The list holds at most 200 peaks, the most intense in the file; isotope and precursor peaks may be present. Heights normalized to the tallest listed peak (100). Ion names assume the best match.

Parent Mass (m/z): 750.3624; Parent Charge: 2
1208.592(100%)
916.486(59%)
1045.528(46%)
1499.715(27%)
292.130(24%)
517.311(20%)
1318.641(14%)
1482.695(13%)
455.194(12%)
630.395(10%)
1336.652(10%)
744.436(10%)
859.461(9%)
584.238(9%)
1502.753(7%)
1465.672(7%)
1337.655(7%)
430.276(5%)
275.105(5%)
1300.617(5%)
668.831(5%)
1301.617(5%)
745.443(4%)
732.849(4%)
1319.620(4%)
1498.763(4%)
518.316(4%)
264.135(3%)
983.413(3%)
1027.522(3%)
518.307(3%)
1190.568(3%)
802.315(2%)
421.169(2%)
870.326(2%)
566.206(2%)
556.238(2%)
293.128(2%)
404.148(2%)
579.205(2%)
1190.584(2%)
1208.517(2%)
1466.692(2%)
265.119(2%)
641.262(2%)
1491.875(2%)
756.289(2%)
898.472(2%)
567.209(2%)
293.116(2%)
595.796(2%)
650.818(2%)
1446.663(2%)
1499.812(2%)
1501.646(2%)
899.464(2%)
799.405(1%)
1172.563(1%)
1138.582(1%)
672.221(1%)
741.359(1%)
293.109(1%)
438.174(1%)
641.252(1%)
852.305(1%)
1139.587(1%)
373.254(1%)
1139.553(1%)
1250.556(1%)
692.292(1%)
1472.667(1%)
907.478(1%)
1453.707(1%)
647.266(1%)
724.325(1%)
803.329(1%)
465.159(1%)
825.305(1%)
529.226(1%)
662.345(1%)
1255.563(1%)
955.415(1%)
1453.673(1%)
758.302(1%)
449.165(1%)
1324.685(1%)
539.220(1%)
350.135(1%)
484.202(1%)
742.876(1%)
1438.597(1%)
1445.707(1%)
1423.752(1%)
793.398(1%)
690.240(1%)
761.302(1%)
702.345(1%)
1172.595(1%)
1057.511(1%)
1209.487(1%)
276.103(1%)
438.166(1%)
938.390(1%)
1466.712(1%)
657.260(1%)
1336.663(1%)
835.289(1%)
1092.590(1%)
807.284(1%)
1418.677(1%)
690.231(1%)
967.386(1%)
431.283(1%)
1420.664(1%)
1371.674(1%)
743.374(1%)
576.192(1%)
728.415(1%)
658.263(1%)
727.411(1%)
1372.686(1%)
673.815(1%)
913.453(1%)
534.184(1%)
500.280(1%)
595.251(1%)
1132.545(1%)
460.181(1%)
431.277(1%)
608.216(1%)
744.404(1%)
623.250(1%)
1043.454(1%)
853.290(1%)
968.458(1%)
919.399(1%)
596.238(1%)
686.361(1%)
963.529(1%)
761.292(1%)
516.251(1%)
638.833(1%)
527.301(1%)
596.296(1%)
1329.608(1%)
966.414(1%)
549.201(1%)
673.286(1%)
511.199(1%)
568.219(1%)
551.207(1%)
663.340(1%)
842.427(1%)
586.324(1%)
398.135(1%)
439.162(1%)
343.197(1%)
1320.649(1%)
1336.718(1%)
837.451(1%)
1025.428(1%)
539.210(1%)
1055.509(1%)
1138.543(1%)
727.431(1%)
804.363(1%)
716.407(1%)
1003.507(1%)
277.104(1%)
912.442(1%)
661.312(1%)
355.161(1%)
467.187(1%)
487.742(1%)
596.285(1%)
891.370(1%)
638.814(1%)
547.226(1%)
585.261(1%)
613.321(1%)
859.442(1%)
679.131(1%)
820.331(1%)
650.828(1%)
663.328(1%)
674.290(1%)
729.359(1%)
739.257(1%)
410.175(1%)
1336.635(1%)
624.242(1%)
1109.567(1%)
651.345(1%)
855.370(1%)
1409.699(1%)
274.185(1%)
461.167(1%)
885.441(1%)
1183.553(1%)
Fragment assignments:
264.135 → a2
265.119 → internal-YE-CO
274.185 → y2
275.105 → b2-NH3
292.130 → b2
293.116 → internal-YE
343.197 → internal-SGVV
350.135 → internal-YEG
373.254 → y3
421.169 → internal-QYE
430.276 → y4
431.277 → y4 isotope
431.283 → y4 isotope
438.166 → b3-NH3
455.194 → b3
465.159 → internal-YEGD
500.280 → y5-NH3
517.311 → y5
518.316 → y5 isotope
556.238 → a4
584.238 → b4
595.796 → y11-H2O++
596.285 → y11-NH3++
596.296 → y11-H2O++ isotope
623.250 → b5-H2O
630.395 → y6
641.252 → b5
668.831 → y12++
727.411 → y7-NH3
739.257 → b6-NH3
741.359 → precursor-H2O++
744.436 → y7
745.443 → y7 isotope
756.289 → b6
842.427 → y8-NH3
852.305 → b7-H2O
853.290 → b7-NH3
859.461 → y8
870.326 → b7
898.472 → y9-H2O
899.464 → y9-NH3
916.486 → y9
955.415 → a8
983.413 → b8
1027.522 → y10-H2O
1045.528 → y10
1190.584 → y11-H2O
1208.517 → b11-H2O
1208.592 → y11
1318.641 → y12-H2O
1319.620 → y12-NH3
1336.652 → y12
1337.655 → y12 isotope
1499.715 → precursor
Peptide candidates:
1) YQYEGDNISGVVR (prob. 0.99)
Modified residues: none; Elemental formula: C65H98N18O23; Calculated monoisotopic mass: 1498.7052 Da; Measured neutral mass: 1498.710 Da; Order not shown by the fragments: V12-R13

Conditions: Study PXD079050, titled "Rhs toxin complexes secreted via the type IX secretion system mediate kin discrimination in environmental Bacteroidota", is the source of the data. This one is from Chryseobacterium nematophagum. Recorded for this sample: material: culture supernatant (secreted proteins); time: overnight culture; extract: TCA precipitation. Peptides were generated by digestion with trypsin. Instrument | timsTOF HT.